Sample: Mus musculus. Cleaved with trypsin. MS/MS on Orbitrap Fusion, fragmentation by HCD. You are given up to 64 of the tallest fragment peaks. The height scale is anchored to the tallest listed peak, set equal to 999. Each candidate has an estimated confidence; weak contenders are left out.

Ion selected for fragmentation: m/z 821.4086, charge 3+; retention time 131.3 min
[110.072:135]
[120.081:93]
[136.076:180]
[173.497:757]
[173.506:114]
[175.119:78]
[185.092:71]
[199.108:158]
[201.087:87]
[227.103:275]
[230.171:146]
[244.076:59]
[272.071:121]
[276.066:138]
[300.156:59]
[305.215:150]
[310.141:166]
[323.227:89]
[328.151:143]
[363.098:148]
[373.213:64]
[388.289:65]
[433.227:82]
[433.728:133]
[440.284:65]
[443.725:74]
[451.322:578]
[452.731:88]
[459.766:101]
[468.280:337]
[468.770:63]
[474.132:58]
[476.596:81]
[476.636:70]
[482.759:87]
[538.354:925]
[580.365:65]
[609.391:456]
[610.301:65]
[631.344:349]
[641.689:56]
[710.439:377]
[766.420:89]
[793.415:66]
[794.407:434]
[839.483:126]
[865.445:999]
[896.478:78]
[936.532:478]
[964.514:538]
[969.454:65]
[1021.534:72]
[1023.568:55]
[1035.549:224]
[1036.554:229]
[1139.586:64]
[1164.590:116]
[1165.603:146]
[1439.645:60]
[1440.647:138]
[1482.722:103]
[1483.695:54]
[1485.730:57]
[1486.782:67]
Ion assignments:
- y1, 451.322
- y2, 538.354
- y3, 609.391
- y4, 710.439
- y5, 839.483
- y6, 936.532
- y6^2+, 468.770
- y7, 1023.568
- b1, 468.280
- b2, 631.344
- b3, 794.407
- b4, 865.445
- b5, 964.514
- b6, 1035.549
- b7, 1164.590
- b9, 1439.645
- y6-H2O^2+, 459.766
- a1, 440.284
- internal SP, 185.092
- internal PE-CO, 199.108
- internal AE, 201.087
- internal PE, 227.103
- internal C[Carbamidomethyl]D, 276.066
- internal VAE, 300.156
- internal PET-H2O, 310.141
- internal PET, 328.151
- internal C[Carbamidomethyl]DS, 363.098
- immonium Y, 136.076
- cleaved tag, 305.215
- b6 isotope, 1036.554
- b7 isotope, 1165.603
Suggested sequence: [TMTpro]-YYYAVAEC[Carbamidomethyl]DSPETASK[TMTpro] (confidence 99%)
Formula: C97[13C]14H166N20[15N]4O36S
Precursor mass error: +2.9 ppm
Bond coverage: 14 of 15
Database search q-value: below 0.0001
Protein's organism: Mus musculus